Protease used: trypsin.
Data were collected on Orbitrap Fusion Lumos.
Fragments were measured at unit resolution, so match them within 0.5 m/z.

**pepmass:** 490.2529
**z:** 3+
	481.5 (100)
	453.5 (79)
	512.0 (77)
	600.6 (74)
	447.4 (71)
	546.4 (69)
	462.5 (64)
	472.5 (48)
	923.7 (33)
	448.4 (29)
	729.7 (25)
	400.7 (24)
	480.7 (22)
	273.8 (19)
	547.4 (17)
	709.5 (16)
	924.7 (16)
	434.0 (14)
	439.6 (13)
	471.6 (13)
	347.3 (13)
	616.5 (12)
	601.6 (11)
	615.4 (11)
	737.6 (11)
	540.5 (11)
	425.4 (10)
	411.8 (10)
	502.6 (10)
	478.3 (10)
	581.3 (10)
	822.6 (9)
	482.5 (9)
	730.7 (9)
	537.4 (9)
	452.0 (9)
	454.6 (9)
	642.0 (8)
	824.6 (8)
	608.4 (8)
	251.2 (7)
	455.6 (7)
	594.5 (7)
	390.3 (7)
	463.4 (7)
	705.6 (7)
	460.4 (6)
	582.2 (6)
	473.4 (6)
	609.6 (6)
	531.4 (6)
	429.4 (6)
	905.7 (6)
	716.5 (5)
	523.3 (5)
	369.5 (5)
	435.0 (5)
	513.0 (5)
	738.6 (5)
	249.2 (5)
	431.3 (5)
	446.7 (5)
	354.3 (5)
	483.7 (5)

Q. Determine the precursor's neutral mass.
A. 1467.737 Da. Working: subtract the proton mass 1.00728 from the m/z, then multiply by 3.

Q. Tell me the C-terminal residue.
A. Arginine (R)

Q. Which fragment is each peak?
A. [(390.3, "y3"), (447.4, "y4"), (546.4, "y5"), (273.8, "y5^2+"), (251.2, "b2"), (737.6, "b6"), (369.5, "b6^2+"), (824.6, "b7"), (923.7, "b8"), (462.5, "b8^2+"), (512.0, "b9^2+"), (540.5, "b10^2+"), (429.4, "y4-18"), (905.7, "b8-18"), (453.5, "b8-18^2+"), (594.5, "a5"), (448.4, "y4 isotope"), (547.4, "y5 isotope"), (738.6, "b6 isotope"), (924.7, "b8 isotope")]

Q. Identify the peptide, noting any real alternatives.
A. LHEELDSVVGNTR
Conf.: 98%

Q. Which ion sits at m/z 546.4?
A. The annotation at m/z 546.4 is y5, which stands for the last 5 residues (VGNTR), charge 1+.

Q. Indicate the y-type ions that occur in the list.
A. y3, y4 and y5.

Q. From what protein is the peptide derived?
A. Cytochrome P450-dependent monooxygenase (B2XCJ6), residues 317 to 329 (other genes whose proteins hold it: 3).